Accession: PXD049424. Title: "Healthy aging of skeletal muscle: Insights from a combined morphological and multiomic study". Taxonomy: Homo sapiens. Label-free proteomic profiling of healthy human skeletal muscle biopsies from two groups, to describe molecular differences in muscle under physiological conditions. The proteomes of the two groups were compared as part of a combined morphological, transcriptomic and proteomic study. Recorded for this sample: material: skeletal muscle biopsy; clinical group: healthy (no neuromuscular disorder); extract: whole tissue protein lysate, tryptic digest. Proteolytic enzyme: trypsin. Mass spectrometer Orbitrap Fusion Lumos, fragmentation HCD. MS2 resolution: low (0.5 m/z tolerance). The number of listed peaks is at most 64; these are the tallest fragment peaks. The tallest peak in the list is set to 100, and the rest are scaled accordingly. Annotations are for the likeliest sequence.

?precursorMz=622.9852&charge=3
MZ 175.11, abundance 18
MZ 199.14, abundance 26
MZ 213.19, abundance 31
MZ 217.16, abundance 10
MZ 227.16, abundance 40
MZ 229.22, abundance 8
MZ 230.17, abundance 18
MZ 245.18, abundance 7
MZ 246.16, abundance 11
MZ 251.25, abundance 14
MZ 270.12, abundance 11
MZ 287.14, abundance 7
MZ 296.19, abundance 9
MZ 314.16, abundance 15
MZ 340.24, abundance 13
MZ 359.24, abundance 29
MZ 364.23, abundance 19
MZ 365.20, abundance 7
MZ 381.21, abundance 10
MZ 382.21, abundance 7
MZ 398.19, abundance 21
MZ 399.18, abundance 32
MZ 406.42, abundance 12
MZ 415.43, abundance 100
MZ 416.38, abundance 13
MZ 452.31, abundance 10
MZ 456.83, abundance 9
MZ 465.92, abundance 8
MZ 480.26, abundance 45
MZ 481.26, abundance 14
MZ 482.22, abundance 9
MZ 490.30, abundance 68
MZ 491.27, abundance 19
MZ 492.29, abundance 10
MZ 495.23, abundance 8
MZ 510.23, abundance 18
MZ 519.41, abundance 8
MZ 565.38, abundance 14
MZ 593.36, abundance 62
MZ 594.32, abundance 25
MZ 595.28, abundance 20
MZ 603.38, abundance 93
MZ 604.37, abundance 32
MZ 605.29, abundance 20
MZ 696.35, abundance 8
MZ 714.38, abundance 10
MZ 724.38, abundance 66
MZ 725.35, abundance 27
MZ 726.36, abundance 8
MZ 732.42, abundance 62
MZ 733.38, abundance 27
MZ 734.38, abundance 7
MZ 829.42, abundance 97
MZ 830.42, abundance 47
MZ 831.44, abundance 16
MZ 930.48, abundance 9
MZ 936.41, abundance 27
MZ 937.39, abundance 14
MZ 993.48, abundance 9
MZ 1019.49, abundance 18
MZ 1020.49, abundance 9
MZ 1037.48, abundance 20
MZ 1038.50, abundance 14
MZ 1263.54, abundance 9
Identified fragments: y1 at 175.11, y2-NH3 at 229.22, b2 at 230.17, y2 at 246.16, y3 at 359.24, y7^2 at 415.43, a4 at 452.31, y8-H2O^2 at 456.83, y8^2 at 465.92, b4 at 480.26, b4 13C at 481.26, y4 at 490.30, y4 13C at 491.27, b9-H2O^2 at 510.23, b9^2 at 519.41, a5 at 565.38, b5 at 593.36, b5 13C at 594.32, y5 at 603.38, y5 13C at 604.37, a6 at 696.35, y6-H2O at 714.38, b6 at 724.38, b6 13C at 725.35, y6 at 732.42, y6 13C at 733.38, y7 at 829.42, y7 13C at 830.42, y8 at 930.48, b8 at 936.41, b8 13C at 937.39, b9-H2O at 1019.49, b9-H2O 13C at 1020.49, b9 at 1037.48, b9 13C at 1038.50, b11 at 1263.54
Ranked matches:
1. TQIHIMPDTPEIMLAR as its M+1 isotope, probability 80%
2. another sequence or form, probability 20%
Neutral mass: 1865.934 Da (M+1 peak)